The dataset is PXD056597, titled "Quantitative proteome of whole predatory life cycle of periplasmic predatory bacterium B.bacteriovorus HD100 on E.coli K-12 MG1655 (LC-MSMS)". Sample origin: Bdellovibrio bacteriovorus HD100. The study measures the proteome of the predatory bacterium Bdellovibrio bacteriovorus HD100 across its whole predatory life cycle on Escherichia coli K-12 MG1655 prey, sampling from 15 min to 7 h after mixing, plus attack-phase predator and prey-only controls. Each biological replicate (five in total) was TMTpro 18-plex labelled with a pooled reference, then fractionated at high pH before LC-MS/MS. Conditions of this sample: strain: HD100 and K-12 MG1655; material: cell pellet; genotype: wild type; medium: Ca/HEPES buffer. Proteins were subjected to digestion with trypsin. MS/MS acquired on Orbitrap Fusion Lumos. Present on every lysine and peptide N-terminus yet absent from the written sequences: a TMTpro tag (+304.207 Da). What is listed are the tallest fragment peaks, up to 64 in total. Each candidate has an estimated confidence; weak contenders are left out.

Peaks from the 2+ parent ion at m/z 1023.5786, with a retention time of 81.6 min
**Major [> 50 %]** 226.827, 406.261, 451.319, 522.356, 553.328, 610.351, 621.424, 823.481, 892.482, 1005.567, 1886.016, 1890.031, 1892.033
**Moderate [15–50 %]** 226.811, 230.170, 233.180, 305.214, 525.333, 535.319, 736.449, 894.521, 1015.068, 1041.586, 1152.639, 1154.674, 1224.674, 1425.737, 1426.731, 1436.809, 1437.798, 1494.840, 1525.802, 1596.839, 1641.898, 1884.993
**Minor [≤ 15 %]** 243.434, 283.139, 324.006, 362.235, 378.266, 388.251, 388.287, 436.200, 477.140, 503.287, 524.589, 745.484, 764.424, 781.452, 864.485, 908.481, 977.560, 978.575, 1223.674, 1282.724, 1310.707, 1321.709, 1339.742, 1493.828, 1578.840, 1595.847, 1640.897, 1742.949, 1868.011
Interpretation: TFGPGQLFASDVAK 99%
Modified residues: only the fixed ones
Molecular formula: C82[13C]14H150N18[15N]4O26
Calculated monoisotopic mass: 2045.1443 Da
Precursor mass error: -0.8 ppm
Bonds covered: 13 of 13
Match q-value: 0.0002
Protein match: Prepilin-type N-terminal cleavage/methylation domain-containing protein (Bd2724, Q6MJP6)
Location: 289-302
Observed mass: 2045.143 Da
Assigned peaks:
m/z 451.319: y(1) +K
m/z 522.356: y(2) +A
m/z 621.424: y(3) +V
m/z 736.449: y(4) +D
m/z 823.481: y(5) +S
m/z 894.521: y(6) +A
m/z 1041.586: y(7) +F
m/z 1154.674: y(8) +L
m/z 1282.724: y(9) +Q
m/z 1339.742: y(10) +G
m/z 1436.809: y(11) +P
m/z 1493.828: y(12) +G
m/z 1640.897: y(13) +F
m/z 406.261: b(1) +T
m/z 553.328: b(2) +F
m/z 610.351: b(3) +G
m/z 764.424: b(5) +PG
m/z 892.482: b(6) +Q
m/z 1005.567: b(7) +L
m/z 1152.639: b(8) +F
m/z 1223.674: b(9) +A
m/z 1310.707: b(10) +S
m/z 1425.737: b(11) +D
m/z 1595.847: b(13) +VA
m/z 535.319: b(2)-H2O
m/z 378.266: a(1)
m/z 525.333: a(2)
m/z 864.485: a(6)
m/z 1015.068: precursor-NH3++
m/z 283.139: internal PGQ
m/z 305.214: whole tag
m/z 1224.674: b(9) iso1
m/z 1426.731: b(11) iso1
m/z 1494.840: y(12) iso1
m/z 1641.898: y(13) iso1